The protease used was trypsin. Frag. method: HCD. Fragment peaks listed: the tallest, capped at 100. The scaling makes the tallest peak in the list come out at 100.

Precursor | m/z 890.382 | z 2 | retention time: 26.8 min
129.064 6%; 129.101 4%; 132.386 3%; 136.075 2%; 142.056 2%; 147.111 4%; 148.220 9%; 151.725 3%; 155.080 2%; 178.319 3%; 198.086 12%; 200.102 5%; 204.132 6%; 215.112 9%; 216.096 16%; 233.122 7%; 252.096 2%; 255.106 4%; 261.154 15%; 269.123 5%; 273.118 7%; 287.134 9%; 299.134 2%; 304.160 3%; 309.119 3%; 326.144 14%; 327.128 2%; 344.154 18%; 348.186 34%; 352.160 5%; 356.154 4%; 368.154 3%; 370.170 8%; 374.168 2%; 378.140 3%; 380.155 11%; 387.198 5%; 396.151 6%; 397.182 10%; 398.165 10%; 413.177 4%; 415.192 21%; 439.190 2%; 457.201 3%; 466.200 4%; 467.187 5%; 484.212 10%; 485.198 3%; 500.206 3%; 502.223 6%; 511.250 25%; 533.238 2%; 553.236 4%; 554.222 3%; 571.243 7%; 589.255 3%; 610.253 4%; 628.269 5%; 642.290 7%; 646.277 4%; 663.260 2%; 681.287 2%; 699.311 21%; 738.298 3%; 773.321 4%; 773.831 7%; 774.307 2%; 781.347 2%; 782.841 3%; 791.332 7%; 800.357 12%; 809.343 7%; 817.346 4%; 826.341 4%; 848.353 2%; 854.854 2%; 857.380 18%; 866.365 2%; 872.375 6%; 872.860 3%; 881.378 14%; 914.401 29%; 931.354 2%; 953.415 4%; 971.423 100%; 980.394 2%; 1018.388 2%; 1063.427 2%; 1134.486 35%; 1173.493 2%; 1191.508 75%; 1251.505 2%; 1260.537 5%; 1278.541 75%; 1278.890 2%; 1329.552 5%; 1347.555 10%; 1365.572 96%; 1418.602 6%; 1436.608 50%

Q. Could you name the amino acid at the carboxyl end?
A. Lysine [K].

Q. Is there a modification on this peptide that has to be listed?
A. None.

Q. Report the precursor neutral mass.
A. It comes to 1778.749 Da, via (m/z − 1.00728) × 2.

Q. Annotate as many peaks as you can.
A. 147.111 -> y1 +K, 204.132 -> y2 +G, 261.154 -> y3 +G, 348.186 -> y4 +S, 511.250 -> y5 +Y, 642.290 -> y6 +M, 699.311 -> y7 +G, 800.357 -> y8 +T, 857.380 -> y9 +G, 914.401 -> y10 +G, 971.423 -> y11 +G, 1134.486 -> y12 +Y, 1191.508 -> y13 +G, 1278.541 -> y14 +S, 1365.572 -> y15 +S, 1436.608 -> y16 +A, 782.841 -> y17^2 +Q, 826.341 -> y18^2 +S, 854.854 -> y19^2 +G, 129.064 -> b2 +AG, 216.096 -> b3 +S, 344.154 -> b4 +Q, 415.192 -> b5 +A, 502.223 -> b6 +S, 589.255 -> b7 +S, 646.277 -> b8 +G, 809.343 -> b9 +Y, 866.365 -> b10 +G, 980.394 -> b12 +GG, 129.101 -> y1-18, 953.415 -> y11-18, 1173.493 -> y13-18, 1260.537 -> y14-18, 1347.555 -> y15-18, 1418.602 -> y16-18, 773.831 -> y17-18^2, 817.346 -> y18-18^2, 198.086 -> b3-18, 326.144 -> b4-18, 327.128 -> b4-17, 397.182 -> b5-18, 398.165 -> b5-17, 484.212 -> b6-18, 485.198 -> b6-17, 571.243 -> b7-18, 628.269 -> b8-18, 791.332 -> b9-18, 848.353 -> b10-18, 1063.427 -> b13-18, 1251.505 -> b15-18, 387.198 -> a5, 781.347 -> a9, 881.378 -> precursor-18^2, 200.102 -> internal QA, 255.106 -> internal GSQ-18, 269.123 -> internal SQA-18, 273.118 -> internal GSQ, 287.134 -> internal SQA, 374.168 -> internal SQAS, 136.075 -> immonium Y

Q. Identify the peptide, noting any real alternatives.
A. AGSQASSGYGGGTGMYSGGK (prob. 0.99)

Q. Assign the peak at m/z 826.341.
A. m/z 826.341 is due to y18^2, that is, the last 18 residues (SQASSGYGGGTGMYSGGK), charge 2+.

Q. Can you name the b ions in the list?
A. b2, b3, b4, b5, b6, b7, b8, b9, b10 and b12.

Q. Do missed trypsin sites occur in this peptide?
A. Missed cleavages: none.

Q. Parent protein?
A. Transcription elongation factor SPT5 (Rt10032_c06g2710, A0A511KEA9, Rhodotorula toruloides), residues 888 to 907 (not unique: other genes encoding it, 2).